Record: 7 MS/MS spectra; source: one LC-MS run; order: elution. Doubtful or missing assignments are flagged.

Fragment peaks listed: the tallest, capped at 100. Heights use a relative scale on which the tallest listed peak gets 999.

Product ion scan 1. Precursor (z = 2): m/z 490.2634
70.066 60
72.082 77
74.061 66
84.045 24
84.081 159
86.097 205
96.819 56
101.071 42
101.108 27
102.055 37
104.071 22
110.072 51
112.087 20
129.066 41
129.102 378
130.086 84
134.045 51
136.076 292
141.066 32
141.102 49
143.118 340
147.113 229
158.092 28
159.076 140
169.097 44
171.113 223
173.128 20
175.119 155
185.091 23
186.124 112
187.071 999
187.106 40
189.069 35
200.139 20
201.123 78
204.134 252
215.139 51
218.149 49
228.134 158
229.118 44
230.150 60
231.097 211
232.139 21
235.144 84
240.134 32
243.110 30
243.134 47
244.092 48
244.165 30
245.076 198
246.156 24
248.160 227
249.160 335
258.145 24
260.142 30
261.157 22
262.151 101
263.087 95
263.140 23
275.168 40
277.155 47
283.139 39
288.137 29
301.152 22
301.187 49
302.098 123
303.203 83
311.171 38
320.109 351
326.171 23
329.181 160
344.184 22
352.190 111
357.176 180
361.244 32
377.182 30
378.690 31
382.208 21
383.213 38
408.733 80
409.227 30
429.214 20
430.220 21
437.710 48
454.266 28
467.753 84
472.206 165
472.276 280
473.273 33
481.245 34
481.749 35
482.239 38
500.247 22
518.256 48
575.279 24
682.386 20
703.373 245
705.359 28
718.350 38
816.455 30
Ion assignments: 84.045 Imm-E-H2O, 84.081 Imm-K-NH3, 86.097 Imm-L/I, 101.108 Imm-K, 102.055 Imm-E, 129.102 y1-H2O, 130.086 y1-NH3, 136.076 Imm-Y, 147.113 y1, 186.124 y2-H2O, 187.106 y2-NH3, 204.134 y2, 249.160 a2, 258.145 y3-NH3, 275.168 y3, 277.155 b2, 352.190 y6²⁺, 408.733 y7²⁺, 481.749 precursor-NH3²⁺, 500.247 y5-H2O, 518.256 y5, 703.373 y6, 705.359 b5, 816.455 y7
Candidate peptides:
* YIK[+57.0215]NEAGK (prob. 70%)
* another sequence or form (prob. 30%)

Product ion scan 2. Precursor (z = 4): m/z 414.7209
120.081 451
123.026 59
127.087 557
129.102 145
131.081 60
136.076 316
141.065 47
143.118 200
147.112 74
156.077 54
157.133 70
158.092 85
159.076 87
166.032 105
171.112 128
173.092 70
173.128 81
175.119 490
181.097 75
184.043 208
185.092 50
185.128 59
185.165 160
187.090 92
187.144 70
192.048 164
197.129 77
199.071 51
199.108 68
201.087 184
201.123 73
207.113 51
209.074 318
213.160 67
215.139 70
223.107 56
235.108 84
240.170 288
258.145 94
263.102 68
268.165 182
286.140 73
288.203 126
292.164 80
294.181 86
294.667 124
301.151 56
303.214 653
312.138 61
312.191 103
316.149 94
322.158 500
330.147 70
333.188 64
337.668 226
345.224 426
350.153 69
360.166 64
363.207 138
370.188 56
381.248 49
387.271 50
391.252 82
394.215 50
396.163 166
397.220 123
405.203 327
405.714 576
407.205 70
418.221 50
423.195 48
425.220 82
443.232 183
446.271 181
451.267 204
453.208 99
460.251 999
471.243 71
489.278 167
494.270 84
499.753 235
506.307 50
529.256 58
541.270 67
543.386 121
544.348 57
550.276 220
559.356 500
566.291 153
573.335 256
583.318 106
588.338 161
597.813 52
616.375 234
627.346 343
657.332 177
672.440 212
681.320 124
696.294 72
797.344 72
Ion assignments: 158.092 y1-NH3, 175.119 y1, 303.214 y2, 312.138 b3-H2O, 330.147 b3, 363.207 y6²⁺, 425.220 b4-H2O, 443.232 b4, 471.243 y8²⁺, 489.278 y4, 499.753 y9²⁺, 541.270 y10-H2O²⁺, 550.276 y10²⁺, 597.813 y11-H2O²⁺
Candidate peptides:
* MPTLLTGTDHVADKR with an M+1 precursor (prob. 99%)

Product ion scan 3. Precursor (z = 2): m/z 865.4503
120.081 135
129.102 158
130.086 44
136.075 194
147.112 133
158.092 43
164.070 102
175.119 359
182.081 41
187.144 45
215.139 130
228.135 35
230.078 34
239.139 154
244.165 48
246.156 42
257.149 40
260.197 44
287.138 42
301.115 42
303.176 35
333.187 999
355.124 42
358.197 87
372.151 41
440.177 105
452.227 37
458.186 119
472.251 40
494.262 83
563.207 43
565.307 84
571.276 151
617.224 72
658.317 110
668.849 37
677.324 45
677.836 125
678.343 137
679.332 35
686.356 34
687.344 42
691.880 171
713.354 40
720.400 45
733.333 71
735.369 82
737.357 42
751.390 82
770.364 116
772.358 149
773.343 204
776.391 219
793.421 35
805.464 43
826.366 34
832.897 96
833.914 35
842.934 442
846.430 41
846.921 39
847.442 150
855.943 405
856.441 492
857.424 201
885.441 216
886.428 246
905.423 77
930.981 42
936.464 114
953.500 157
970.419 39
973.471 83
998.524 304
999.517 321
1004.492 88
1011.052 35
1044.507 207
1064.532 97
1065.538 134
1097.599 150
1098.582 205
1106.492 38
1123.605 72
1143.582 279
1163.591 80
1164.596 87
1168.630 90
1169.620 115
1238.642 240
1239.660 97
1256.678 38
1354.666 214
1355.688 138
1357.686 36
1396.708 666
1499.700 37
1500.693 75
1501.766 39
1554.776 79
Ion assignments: 129.102 y1-H2O, 130.086 y1-NH3, 147.112 y1, 228.135 b2, 260.197 y2, 452.227 b4, 565.307 b5, 678.343 y6, 735.369 y7, 776.391 b7-NH3, 793.421 b7, 855.943 precursor-NH3²⁺, 856.441 precursor-NH3²⁺+i, 1064.532 y10, 1065.538 y10+i, 1163.591 y11, 1164.596 y11+i, 1238.642 b12, 1396.708 y13-NH3
Candidate peptides:
* VQSHLVETVGGMETIK with an M+2 precursor (prob. 90%)

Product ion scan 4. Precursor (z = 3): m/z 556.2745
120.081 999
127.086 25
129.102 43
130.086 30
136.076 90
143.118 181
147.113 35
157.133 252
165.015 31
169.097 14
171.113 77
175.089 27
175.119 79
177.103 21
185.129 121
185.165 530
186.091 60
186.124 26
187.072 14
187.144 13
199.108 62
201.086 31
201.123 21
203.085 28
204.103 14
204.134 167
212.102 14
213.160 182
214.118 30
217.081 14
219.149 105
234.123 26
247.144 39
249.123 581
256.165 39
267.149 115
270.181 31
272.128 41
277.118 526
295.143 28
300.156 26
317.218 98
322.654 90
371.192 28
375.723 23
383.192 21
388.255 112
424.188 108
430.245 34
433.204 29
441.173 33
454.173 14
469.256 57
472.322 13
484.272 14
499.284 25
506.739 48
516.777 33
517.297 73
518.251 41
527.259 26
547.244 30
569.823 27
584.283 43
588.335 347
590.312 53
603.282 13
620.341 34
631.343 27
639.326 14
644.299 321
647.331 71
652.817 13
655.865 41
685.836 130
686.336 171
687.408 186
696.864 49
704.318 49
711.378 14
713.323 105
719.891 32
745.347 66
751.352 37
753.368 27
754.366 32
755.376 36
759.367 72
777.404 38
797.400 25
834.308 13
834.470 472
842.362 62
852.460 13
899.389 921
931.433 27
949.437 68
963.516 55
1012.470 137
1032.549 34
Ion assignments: 120.081 Imm-F, 129.102 y1-H2O, 130.086 y1-NH3, 147.113 y1, 157.133 a2, 185.129 b2, 186.124 y2-H2O, 204.134 y2, 256.165 b3, 300.156 internal ELG, 322.654 y6²⁺, 433.204 y4, 441.173 internal PNND, 547.244 y5, 603.282 b6, 644.299 y6, 745.347 y7, 755.376 b8-H2O, 931.433 y9-H2O, 949.437 y9
Candidate peptides:
* AIAMSELGFTPNNDGK with an M+2 precursor (prob. 98%)

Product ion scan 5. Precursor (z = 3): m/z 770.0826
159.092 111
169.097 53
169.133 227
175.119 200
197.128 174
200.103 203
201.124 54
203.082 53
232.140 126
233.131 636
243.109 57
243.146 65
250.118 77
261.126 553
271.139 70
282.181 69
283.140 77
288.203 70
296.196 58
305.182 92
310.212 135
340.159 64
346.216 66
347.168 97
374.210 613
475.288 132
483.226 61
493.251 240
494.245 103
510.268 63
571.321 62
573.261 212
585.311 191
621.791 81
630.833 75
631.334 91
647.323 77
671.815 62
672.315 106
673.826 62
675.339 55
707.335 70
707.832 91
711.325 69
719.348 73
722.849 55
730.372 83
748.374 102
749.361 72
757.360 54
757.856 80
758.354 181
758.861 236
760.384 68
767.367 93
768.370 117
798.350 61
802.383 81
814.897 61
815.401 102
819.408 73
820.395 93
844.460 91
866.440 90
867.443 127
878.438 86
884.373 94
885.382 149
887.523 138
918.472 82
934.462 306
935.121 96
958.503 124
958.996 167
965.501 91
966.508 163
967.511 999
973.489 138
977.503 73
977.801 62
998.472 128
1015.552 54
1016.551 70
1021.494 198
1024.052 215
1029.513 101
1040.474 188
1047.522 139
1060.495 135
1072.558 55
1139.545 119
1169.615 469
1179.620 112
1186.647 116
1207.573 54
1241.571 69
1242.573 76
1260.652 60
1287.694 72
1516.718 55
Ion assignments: 197.128 b2-CH4SO, 201.124 y4-NH3²⁺, 233.131 a2, 261.126 b2, 282.181 internal IPA, 283.140 internal PAN, 305.182 y3, 310.212 b3-CH4SO, 346.216 a3, 374.210 b3, 475.288 y5, 510.268 internal PANIN, 585.311 y12-NH3²⁺, 647.323 internal PANINH, 866.440 b8-NH3, 867.443 b8-NH3+i, 958.503 y19-H2O²⁺, 958.996 y19-NH3²⁺, 967.511 y19²⁺, 1016.551 y10, 1024.052 y20²⁺, 1169.615 y12-NH3, 1186.647 y12, 1287.694 y13
Candidate peptides:
* M[+15.9949]IIPANINHTGLEPMAIGIASK with an M+1 precursor (prob. 70%)
* another sequence or form (prob. 30%)

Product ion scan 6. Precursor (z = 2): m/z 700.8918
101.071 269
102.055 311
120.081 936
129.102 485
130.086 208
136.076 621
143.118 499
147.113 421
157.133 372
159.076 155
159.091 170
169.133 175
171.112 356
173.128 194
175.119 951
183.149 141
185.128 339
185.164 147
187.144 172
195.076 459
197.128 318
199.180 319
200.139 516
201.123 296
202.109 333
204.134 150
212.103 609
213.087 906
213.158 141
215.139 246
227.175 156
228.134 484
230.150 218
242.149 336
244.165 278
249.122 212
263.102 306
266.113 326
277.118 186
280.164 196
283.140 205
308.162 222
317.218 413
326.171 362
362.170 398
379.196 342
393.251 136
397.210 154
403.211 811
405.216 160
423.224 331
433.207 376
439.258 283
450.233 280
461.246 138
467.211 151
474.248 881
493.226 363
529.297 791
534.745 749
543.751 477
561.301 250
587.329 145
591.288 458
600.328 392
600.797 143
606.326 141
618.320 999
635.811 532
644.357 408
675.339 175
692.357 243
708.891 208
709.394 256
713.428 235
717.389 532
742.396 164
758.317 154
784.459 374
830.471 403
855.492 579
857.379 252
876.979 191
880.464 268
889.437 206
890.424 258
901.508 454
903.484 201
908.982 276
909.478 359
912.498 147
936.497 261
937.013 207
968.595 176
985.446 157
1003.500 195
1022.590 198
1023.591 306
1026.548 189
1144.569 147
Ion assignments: 120.081 Imm-F, 129.102 y1-H2O, 130.086 y1-NH3, 147.113 y1, 263.102 b2, 362.170 b3, 405.216 a4, 433.207 b4, 529.297 y4, 784.459 y7, 855.492 y8, 1022.590 y10-NH3
Candidate peptides:
* FDVAIAALAPD[+57.0215]LK (prob. 30%)
* another sequence or form (prob. 70%)

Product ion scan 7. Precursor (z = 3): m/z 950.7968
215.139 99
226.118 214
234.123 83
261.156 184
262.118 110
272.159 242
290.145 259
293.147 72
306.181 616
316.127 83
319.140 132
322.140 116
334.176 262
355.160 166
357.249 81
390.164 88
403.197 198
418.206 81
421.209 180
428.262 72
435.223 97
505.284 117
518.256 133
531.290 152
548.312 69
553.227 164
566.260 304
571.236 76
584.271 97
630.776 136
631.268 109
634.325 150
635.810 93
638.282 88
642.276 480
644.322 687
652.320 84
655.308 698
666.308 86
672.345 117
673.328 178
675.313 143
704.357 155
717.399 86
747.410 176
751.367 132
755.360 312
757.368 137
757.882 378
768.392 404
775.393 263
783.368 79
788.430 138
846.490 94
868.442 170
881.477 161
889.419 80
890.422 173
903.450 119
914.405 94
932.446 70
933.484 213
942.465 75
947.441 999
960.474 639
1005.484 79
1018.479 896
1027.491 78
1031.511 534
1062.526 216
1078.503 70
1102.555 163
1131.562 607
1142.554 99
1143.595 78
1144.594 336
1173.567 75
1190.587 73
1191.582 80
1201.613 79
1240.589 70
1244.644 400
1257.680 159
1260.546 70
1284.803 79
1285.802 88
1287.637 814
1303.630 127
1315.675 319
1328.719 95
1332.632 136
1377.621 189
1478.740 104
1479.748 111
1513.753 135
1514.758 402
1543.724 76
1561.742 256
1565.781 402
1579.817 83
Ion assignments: 261.156 y2, 505.284 y4, 634.325 b6, 635.810 y10-NH3²⁺, 644.322 y10²⁺, 747.410 b7, 846.490 b8, 933.484 y7, 1062.526 y8, 1173.567 b21²⁺, 1190.587 y9, 1191.582 y9+i, 1287.637 y10, 1543.724 y13-NH3
Candidate peptides:
* AIPNTHLVM[+15.9949]H[+15.9949]GSSSVPQEWLEMINK (prob. 25%)
* AIPNTH[+15.9949]LVM[+15.9949]HGSSSVPQEWLEMINK (prob. 5%)
* AIP[+15.9949]NTHLVM[+15.9949]HGSSSVPQEWLEMINK (prob. 5%)
* another sequence or form (prob. 65%)
The doubt is over which residue is modified.

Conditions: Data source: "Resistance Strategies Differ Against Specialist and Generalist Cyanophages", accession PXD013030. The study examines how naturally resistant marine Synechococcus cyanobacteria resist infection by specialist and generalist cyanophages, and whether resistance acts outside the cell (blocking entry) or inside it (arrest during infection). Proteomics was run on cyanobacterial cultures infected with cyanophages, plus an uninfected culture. Digestion of the proteins employed trypsin. Fragmentation: HCD; instrument: Q Exactive.